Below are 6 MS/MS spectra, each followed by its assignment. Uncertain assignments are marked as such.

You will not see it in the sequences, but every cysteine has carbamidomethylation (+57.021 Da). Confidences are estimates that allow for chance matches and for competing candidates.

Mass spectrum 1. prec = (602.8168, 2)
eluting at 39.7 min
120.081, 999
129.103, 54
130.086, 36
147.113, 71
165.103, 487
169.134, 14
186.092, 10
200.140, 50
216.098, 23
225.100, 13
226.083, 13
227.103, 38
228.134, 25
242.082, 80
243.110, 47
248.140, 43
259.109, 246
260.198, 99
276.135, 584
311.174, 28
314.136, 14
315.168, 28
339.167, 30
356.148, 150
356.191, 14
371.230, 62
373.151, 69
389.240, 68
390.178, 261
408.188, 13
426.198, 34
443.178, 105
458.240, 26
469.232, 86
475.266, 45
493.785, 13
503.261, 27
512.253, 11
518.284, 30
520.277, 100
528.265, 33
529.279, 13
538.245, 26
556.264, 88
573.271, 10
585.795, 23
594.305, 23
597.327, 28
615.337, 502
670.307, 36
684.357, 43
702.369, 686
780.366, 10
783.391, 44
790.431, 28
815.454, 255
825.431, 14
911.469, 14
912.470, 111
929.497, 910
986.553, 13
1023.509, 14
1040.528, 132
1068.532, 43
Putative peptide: FQNISPEELK
Reliability: 0.99
Calculated monoisotopic mass: 1203.6136 Da
Intensity explained: 83%
Explained peaks:
120.081: F immonium
129.103: y1-H2O
130.086: y1-NH3
147.113: y1
200.140: internal-NI-CO
227.103: internal-PE
228.134: internal-NI
243.110: internal-QN
248.140: a2
259.109: b2-NH3
260.198: y2
276.135: b2
314.136: internal-SPE
315.168: internal-NIS
356.148: internal-PEE
371.230: y3-H2O
373.151: b3-NH3
389.240: y3
390.178: b3
443.178: internal-SPEE
469.232: internal-PEEL
475.266: a4
503.261: b4
518.284: y4
520.277: y9-H2O++
529.279: y9++
573.271: b5-NH3
594.305: p-NH3++
597.327: y5-H2O
615.337: y5
684.357: y6-H2O
702.369: y6
815.454: y7
912.470: y8-NH3
929.497: y8
1040.528: y9-NH3

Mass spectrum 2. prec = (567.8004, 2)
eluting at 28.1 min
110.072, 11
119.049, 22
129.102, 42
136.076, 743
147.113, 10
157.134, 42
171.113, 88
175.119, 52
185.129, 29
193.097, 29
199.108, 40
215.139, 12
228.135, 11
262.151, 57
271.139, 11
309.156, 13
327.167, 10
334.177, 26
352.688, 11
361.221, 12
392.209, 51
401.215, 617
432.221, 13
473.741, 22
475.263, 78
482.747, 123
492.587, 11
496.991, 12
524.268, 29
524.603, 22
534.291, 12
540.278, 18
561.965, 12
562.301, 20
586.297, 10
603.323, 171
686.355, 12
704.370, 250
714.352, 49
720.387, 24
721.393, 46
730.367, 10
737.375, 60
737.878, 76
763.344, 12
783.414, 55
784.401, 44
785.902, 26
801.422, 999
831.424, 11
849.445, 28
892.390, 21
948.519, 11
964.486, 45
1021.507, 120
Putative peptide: LGYPTQNVSR
Reliability: 0.99
Calculated monoisotopic mass: 1133.5829 Da
Intensity explained: 83%
Explained peaks:
136.076: Y immonium
171.113: b2
175.119: y1
199.108: internal-PT
262.151: y2
309.156: internal-PTQ-H2O
327.167: internal-PTQ
334.177: b3
352.688: y6++
361.221: y3
392.209: y7-H2O++
401.215: y7++
473.741: y8-H2O++
475.263: y4
482.747: y8++
540.278: internal-PTQNV
586.297: y5-NH3
603.323: y5
686.355: y6-H2O
704.370: y6
783.414: y7-H2O
784.401: y7-NH3
801.422: y7
964.486: y8
1021.507: y9

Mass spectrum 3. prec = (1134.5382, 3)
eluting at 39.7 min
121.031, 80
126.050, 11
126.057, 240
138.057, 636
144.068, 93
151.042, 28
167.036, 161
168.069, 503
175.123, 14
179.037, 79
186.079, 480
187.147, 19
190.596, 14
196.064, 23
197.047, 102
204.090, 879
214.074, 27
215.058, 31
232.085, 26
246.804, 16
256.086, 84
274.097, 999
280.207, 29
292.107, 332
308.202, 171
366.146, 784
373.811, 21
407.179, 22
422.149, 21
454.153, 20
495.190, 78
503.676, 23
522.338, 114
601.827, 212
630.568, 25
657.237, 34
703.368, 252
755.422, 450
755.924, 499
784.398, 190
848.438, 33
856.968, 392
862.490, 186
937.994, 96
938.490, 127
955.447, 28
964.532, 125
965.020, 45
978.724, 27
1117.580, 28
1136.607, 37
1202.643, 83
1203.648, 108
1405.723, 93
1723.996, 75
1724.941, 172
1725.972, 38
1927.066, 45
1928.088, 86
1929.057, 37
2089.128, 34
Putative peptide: WVDDFSKFARQFCFCFWPFLSQVAGAGK
Reliability: 0.60
Next best: MYNRPHRAPITKQNEQEAVCTDSHTDM[Oxidation]R, 0.05
Explained peaks for the first candidate:
784.398: y14++

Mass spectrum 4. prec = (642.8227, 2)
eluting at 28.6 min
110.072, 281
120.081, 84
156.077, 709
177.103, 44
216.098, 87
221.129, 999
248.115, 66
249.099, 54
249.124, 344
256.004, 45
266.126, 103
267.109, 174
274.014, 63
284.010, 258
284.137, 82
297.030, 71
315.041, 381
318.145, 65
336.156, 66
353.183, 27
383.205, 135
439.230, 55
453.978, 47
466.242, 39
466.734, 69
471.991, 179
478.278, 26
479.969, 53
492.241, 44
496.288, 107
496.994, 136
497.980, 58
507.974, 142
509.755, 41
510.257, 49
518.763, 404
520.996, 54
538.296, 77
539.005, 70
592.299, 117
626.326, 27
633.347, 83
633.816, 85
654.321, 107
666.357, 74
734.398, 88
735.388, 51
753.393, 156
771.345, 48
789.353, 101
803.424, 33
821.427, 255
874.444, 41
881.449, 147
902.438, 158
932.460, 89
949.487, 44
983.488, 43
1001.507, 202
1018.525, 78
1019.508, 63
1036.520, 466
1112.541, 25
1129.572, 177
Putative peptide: TFSQSTHLVQH
Reliability: 0.99
Calculated monoisotopic mass: 1283.6258 Da
Intensity explained: 70%
Explained peaks:
110.072: H immonium
120.081: F immonium
156.077: y1
216.098: internal-SQ
221.129: a2
249.124: b2
266.126: y2-H2O
267.109: y2-NH3
284.137: y2
318.145: b3-H2O
336.156: b3
383.205: y3
439.230: internal-STHL
466.242: y8-H2O++
466.734: y8-NH3++
478.278: y4-H2O
496.288: y4
509.755: y9-H2O++
510.257: y9-H2O++ M+1
518.763: y9++
592.299: y10++
633.347: y5
633.816: p-H2O++
734.398: y6
771.345: b7-H2O
789.353: b7
803.424: y7-H2O
821.427: y7
874.444: a8
902.438: b8
932.460: y8-NH3
949.487: y8
983.488: b9-H2O
1001.507: b9
1036.520: y9
1112.541: b10-NH3
1129.572: b10

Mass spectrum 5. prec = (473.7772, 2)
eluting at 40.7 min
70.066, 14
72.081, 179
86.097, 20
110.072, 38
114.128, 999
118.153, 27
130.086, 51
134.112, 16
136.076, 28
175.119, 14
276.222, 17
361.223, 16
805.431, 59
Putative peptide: [Acetyl]-VTMVLVSR
Reliability: 0.90
Calculated monoisotopic mass: 945.5317 Da
Intensity explained: 16%
Explained peaks:
72.081: V immonium
86.097: L/I immonium
175.119: y1
361.223: y3

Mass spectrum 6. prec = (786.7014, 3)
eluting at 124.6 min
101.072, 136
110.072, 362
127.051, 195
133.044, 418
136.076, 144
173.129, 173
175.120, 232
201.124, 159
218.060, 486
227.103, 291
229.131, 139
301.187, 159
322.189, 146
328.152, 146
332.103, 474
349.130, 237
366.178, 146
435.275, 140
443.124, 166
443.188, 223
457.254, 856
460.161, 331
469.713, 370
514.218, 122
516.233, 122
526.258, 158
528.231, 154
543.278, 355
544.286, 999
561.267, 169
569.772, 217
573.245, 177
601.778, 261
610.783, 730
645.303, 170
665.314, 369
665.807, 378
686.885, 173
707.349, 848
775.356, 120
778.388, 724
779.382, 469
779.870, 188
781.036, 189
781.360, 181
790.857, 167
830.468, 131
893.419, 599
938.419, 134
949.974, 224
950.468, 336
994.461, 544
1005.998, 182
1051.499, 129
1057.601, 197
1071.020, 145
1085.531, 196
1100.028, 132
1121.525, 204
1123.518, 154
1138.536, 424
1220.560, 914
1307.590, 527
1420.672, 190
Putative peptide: CGNQLQ[Deamidated]VHLSPDADAYSPGQTV
Reliability: 0.90
Calculated monoisotopic mass: 2357.0594 Da
Intensity explained: 40%
Explained peaks:
101.072: Q immonium
110.072: H immonium
133.044: a1
136.076: Y immonium
201.124: y2-H2O
218.060: b2
332.103: b3
366.178: internal-Q[Deamidated]VH
460.161: b4
469.713: b8++
526.258: b9++
561.267: b10-NH3++
569.772: b10++
573.245: b5
893.419: y17++
938.419: b8
949.974: y18++
950.468: y18++ M+1
1051.499: b9
1071.020: y20++
1121.525: b10-NH3
1138.536: b10
1220.560: y12
1307.590: y13
1420.672: y14

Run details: The sample was obtained from Homo sapiens. Note that fragmentation was by HCD.